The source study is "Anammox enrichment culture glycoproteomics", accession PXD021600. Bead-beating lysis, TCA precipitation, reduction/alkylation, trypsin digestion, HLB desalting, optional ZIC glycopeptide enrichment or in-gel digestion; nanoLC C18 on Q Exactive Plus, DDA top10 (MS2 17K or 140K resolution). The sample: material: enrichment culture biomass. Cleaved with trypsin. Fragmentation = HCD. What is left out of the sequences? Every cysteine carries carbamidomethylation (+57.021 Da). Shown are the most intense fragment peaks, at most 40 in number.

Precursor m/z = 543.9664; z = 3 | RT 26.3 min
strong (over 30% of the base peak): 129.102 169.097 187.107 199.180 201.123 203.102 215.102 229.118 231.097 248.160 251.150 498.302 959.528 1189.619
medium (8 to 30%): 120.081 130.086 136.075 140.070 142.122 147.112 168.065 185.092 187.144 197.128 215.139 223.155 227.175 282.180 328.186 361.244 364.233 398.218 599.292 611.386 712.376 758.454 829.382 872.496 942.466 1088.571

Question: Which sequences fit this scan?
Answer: VDIITESNFLHLTK (secure)

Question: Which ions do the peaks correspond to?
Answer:
201.123	int DI-CO
203.102	int TE-CO
215.102	b2
199.180	int II-CO
498.302	y4
187.107	a2
251.150	int LH
959.528	y8
1189.619	y10
229.118	int DI
231.097	int TE
248.160	y2
129.102	y1-H2O
120.081	immonium F
328.186	b3
361.244	y3
147.112	y1
187.144	int IT-CO
197.128	int IT-H2O
611.386	y5
130.086	y1-NH3
215.139	int IT
223.155	int LH-CO
1088.571	y9
758.454	y6
364.233	int LHL
872.496	y7
227.175	int II
398.218	int FLH